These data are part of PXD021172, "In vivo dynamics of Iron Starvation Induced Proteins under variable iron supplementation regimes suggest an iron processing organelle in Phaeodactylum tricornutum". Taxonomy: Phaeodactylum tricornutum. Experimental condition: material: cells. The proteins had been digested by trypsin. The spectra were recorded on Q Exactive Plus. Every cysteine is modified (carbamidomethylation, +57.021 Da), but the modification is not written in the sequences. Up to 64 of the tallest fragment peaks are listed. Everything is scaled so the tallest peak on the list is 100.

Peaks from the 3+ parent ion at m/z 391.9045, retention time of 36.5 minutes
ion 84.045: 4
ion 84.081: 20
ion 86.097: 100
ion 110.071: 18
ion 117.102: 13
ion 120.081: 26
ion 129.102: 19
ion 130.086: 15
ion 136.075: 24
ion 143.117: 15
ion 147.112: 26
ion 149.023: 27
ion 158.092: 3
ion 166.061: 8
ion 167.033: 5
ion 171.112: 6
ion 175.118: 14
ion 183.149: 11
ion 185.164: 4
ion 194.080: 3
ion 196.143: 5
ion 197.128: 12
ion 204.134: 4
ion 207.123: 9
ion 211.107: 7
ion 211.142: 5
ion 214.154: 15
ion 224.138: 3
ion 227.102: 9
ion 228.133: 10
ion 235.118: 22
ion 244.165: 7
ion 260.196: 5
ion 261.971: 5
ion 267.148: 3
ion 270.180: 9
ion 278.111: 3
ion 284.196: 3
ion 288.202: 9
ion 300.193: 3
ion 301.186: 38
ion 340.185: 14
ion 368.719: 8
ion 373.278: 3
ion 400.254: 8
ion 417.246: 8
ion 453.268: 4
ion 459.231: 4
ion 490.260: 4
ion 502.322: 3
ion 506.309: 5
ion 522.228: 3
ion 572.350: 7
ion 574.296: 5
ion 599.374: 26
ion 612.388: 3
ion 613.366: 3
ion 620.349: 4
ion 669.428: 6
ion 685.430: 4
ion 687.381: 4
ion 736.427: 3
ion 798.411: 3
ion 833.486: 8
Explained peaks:
immonium E-H2O	84.045
immonium K-NH3	84.081
immonium L/I	86.097
immonium H	110.071
y1-H2O	129.102
y1-NH3	130.086
y1	147.112
b2-NH3	211.107
b2	228.133
y2	260.196
y5²⁺	300.193
int PEI	340.185
y6²⁺	368.719
y3	373.278
y7²⁺	417.246
int PEII	453.268
y4	502.322
int PHPEI	574.296
y5	599.374
int PHPEII	687.381
y6	736.427
y7	833.486
ID: VQLPHPEIIK
Assignment confidence: very strong
Matched intensity: 46%
Measured neutral mass: 1172.692 Da
Probably mixed in: LGLVVPGK (2+, m/z 391.76): b2 171.112, y2 204.134, b3 284.196, y3 301.186, y4 400.254, y7 669.428